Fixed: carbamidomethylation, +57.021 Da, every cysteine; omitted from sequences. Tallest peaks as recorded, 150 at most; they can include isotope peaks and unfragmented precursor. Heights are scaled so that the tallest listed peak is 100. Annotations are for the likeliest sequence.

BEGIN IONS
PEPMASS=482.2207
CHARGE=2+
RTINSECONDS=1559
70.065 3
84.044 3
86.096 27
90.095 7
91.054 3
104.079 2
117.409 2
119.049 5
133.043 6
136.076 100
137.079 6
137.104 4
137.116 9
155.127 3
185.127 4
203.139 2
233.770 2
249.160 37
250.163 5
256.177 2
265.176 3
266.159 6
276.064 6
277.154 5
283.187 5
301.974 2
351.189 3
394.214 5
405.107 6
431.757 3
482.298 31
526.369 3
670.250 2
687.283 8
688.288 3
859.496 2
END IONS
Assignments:
- imm. E-H2O, 84.044
- imm. L/I, 86.096
- imm. C(cam), 133.043
- imm. Y, 136.076
- imm. Y iso1, 137.079
- y(1)-H2O, 137.116
- y(1), 155.127
- a(2), 249.160
- a(2) iso1, 250.163
- y(2)-H2O, 265.176
- y(2)-NH3, 266.159
- internal-CD, 276.064
- b(2), 277.154
- y(2), 283.187
- y(3)-H2O, 394.214
- internal-CDE, 405.107
- y(5)-NH3, 670.250
- y(5), 687.283
- y(5) iso1, 688.288
Top candidate: YLCDEQK(+8) (probable)
Calculated mass: 962.4259 Da
Matched intensity: 76%
Source protein: Eukaryotic translation initiation factor 4 gamma 1 (EIF4G1, Q04637)
Residues: 1514-1520
Organism: Homo sapiens
Neutral mass: 962.427 Da

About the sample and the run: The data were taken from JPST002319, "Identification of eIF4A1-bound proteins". Biological source: Homo sapiens. Sample conditions: strain: HEK293; material: cells; extract: streptavidin pulldown; silac mix: light naive cells vs heavy SBP-tagged eIF4A1-expressing cells. Cleavage enzyme: trypsin. Instrument for these spectra: Q Exactive.